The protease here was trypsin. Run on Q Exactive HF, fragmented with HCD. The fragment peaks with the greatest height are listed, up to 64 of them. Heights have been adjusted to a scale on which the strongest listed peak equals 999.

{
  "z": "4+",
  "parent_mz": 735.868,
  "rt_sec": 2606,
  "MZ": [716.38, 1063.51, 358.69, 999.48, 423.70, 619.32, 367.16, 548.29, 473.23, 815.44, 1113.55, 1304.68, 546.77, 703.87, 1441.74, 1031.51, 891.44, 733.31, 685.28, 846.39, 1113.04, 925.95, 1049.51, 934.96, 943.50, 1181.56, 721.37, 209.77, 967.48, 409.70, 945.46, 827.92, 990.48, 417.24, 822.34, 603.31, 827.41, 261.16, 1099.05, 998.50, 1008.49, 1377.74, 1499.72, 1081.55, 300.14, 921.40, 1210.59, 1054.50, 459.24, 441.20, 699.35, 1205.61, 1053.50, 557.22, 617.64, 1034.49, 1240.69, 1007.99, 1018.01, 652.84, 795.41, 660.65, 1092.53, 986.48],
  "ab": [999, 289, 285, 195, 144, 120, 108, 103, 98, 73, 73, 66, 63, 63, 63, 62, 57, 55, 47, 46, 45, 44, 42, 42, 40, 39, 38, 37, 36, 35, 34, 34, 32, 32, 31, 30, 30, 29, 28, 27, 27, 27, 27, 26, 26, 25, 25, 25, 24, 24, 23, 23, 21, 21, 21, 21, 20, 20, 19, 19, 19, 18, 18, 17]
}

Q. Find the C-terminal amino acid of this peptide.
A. Arginine [R].

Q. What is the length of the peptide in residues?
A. Residues: 24.

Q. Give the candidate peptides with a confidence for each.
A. {"M(+15.99)RHYEIVFIVHPDQSEQVPAMIER": "99%"}

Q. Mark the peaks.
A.
716.38	y6+
1063.51	b17++
358.69	y6++
999.48	b16++
423.70	b6++
619.32	y5+
367.16	b5++
548.29	y4+
473.23	b7++
815.44	y7+
1113.55	b18++ isotope
1304.68	b10+
546.77	b8++
1441.74	b11+
891.44	b14++
733.31	b5+
685.28	PDQSEQ internal
846.39	b6+
1113.04	b18++
925.95	b15-H2O++
934.96	b15++
943.50	y8+
721.37	b11++
945.46	b7+
827.92	b13++ isotope
990.48	b16-H2O++
417.24	y3+
603.31	b9++
827.41	b13++
998.50	y17++
1377.74	b11-CH4SO+
1499.72	y13+
300.14	PAM internal
1054.50	b17-H2O++
441.20	b3+
699.35	y6-NH3+
1205.61	b9+
557.22	PDQSE internal
1240.69	b10-CH4SO+
652.84	b10++
1092.53	b8+

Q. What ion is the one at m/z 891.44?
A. m/z 891.44 is b14++: the first 14 residues (MRHYEIVFIVHPDQ), charge 2+.

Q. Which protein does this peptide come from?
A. Small ribosomal subunit protein bS6 (rpsF, Q0K9E5), residues 1 to 24.

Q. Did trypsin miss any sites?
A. 1 skipped, after R2.